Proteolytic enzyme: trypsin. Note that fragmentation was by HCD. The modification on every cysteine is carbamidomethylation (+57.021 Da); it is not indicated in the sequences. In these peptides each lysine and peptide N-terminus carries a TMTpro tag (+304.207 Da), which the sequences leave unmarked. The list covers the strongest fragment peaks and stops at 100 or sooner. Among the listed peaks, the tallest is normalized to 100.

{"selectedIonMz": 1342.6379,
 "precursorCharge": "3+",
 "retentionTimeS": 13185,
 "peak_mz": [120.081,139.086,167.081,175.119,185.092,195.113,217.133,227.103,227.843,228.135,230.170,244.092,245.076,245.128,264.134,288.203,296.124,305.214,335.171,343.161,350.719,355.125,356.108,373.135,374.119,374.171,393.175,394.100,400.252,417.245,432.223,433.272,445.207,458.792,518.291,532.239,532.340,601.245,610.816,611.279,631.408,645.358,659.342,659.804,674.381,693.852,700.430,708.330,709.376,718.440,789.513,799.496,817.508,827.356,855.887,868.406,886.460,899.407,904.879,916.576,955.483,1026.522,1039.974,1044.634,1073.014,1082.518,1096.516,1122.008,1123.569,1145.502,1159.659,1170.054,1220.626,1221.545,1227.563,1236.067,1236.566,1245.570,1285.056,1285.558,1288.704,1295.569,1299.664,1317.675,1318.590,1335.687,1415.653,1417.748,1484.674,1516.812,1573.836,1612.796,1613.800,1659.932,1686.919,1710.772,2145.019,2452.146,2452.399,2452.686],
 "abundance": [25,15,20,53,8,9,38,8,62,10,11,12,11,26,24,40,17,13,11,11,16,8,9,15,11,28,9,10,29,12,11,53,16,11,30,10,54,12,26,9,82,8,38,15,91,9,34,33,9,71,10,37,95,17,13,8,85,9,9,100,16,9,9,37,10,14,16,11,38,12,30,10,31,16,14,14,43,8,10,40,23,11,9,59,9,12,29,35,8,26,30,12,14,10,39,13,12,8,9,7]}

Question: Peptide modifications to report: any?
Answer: Yes. Modification list: phosphorylation on S21 and phosphorylation on S26.

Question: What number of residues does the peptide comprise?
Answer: Number of residues: 34.

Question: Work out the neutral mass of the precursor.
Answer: By the relation M = (m/z − 1.00728) × 3, M is 4024.892 Da.

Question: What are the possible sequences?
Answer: QVVSVVQDEEVGLPFEASPES[+79.9663]PPPAS[+79.9663]PDGVTEIR
Probability correct: 99%

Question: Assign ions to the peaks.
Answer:
m/z 120.081: immonium F
m/z 167.081: int SP-18
m/z 175.119: y1
m/z 185.092: int SP
m/z 195.113: int PP
m/z 217.133: int PF-28
m/z 227.103: int PE
m/z 228.135: int VQ
m/z 244.092: int QD
m/z 245.076: int DE
m/z 245.128: int PF
m/z 288.203: y2
m/z 305.214: cleaved tag
m/z 343.161: int VQD
m/z 355.125: int QDE-18
m/z 356.108: int DEE-18
m/z 373.135: int QDE
m/z 374.119: int DEE
m/z 374.171: int PFE
m/z 394.100: int PES[+79.9663]
m/z 417.245: y3
m/z 433.272: b1
m/z 445.207: int PFEA
m/z 518.291: y4
m/z 532.239: int PFEAS
m/z 532.340: b2
m/z 610.816: y12-98^2
m/z 611.279: y11^2
m/z 631.408: b3
m/z 659.342: y13-98^2
m/z 659.804: y12^2
m/z 674.381: y6
m/z 700.430: b4-18
m/z 708.330: y13^2
m/z 718.440: b4
m/z 789.513: a5
m/z 799.496: b5-18
m/z 817.508: b5
m/z 855.887: y16-98^2
m/z 886.460: y8
m/z 899.407: y17-98^2
m/z 904.879: y16^2
m/z 916.576: b6
m/z 955.483: y9-98
m/z 1026.522: y10-98
m/z 1044.634: b7
m/z 1123.569: y11-98
m/z 1159.659: b8
m/z 1220.626: y12-98
m/z 1221.545: y11
m/z 1288.704: b9
m/z 1317.675: y13-98
m/z 1318.590: y12
m/z 1415.653: y13
m/z 1417.748: b10
m/z 1484.674: y14-98
m/z 1516.812: b11
m/z 1573.836: b12
m/z 1686.919: b13
m/z 1710.772: y16-98